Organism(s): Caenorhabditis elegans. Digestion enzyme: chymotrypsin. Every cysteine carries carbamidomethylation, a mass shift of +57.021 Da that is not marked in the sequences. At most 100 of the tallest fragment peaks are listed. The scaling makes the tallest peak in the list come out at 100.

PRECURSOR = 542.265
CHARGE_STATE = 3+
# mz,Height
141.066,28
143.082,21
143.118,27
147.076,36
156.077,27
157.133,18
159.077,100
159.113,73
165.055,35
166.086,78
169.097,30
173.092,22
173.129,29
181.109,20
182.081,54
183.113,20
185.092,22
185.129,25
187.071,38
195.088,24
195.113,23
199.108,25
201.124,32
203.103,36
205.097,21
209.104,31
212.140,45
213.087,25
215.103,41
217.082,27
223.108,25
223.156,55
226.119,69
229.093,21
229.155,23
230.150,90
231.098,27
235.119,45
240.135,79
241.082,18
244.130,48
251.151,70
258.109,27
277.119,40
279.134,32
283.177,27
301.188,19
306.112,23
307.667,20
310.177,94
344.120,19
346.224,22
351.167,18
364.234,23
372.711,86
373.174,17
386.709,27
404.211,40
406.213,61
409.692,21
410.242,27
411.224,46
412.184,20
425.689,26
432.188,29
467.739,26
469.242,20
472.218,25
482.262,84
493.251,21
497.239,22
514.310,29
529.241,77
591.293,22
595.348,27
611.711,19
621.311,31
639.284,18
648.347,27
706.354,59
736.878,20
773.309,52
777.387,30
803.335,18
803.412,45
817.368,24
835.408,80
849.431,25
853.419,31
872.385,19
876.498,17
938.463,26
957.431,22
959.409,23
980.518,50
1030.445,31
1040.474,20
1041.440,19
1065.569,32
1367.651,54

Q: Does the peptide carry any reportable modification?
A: No reportable modification.

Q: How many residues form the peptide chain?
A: Number of residues: 15.

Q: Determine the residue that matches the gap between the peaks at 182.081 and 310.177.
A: The distance between the peaks is 128.096, which fits the residue mass of lysine (K), 128.095.

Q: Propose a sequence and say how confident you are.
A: ASVDADKNNDIATKY
Match probability: 99%

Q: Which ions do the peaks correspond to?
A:
141.066  b2-H2O+
147.076  y2-NH3++
159.077  b2+
182.081  y1+
230.150  a3+
240.135  b3-H2O+
283.177  ATK-H2O internal
301.188  ATK internal
310.177  y2+
344.120  NND internal
373.174  b4+
411.224  y3+
472.218  DKNN internal
482.262  y4+
591.293  y10++
595.348  y5+
777.387  y14++
938.463  y8+
1030.445  b10+
1367.651  y12+

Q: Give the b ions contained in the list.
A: b2, b4 and b10.

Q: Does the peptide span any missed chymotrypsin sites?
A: Zero missed sites.

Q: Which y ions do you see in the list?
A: y1, y2, y3, y4, y5, y8, y10, y12 and y14.

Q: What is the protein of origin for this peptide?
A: Thioredoxin domain-containing protein (erp-44.1, Q304D5), residues 92 to 106.